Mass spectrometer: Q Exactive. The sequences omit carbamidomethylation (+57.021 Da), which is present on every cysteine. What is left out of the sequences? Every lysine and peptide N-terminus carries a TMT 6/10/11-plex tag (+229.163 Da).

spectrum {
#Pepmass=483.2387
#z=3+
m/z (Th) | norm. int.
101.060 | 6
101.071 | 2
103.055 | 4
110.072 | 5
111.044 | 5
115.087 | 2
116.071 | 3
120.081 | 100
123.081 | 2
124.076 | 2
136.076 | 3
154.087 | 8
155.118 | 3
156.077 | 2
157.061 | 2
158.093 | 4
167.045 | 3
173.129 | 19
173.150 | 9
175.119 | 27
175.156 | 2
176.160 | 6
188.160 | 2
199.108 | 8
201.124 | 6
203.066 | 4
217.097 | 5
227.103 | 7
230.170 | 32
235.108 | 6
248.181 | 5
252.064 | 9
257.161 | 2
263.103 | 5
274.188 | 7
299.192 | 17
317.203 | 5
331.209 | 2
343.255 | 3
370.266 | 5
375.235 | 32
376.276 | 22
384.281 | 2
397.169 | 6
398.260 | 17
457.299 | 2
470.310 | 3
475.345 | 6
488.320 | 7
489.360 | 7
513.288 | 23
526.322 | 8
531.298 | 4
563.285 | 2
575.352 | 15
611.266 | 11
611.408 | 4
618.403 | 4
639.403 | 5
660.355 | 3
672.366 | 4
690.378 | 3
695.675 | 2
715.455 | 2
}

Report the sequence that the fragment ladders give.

In neutral form, the 3+ precursor at m/z 483.2387 has a mass of 1446.694 Da.

y ladder, read from the C-terminal end, beginning with water plus a proton (19.018):
y1 175.119: +156.101 = R
y2 274.188: +99.069 = V
y3 375.235: +101.047 = T
y4 488.320: +113.085 = L/I
y5 575.352: +87.032 = S
y6 690.378: +115.026 = D
From: last y ion; to: whole peptide (MH+); difference: 757.32 = a gap of unknown composition

b series | from N-terminus | start H+ (1.007):
b1 397.169: +396.162 = S(+79.97) with the terminal +229.16
b3 611.266: +214.097 = maybe D + V; order not shown

Between the cleavages of b 611.266 and y 690.378, by the precursor mass: 147.06 = F

Putting the steps together: S(ph)[gap 214.097]FDSLTVR. This is not a full sequence. I and L are not distinguished.

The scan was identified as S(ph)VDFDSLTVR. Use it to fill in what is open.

VD weighs 214.095, for the gap of 214.097.
Calculated mass 1446.696 Da; observed 1446.694 Da.

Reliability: 99%
Peak assignments: 120.081 is F immonium | 375.235 is y3 | 230.170 is tag ion | 175.119 is y1 | 513.288 is b3-H3PO4 | 173.129 is internal SL-CO | 398.260 is b2-H3PO4 | 575.352 is y5 | 611.266 is b3 | 488.320 is y4 | 274.188 is y2 | 201.124 is internal SL | 397.169 is b1 | 235.108 is internal DF-CO | 263.103 is internal DF | 203.066 is internal DS | 672.366 is y6-H2O | 158.093 is y1-NH3 | 690.378 is y6 | 470.310 is y4-H2O | 660.355 is b4-H3PO4 | 257.161 is y2-NH3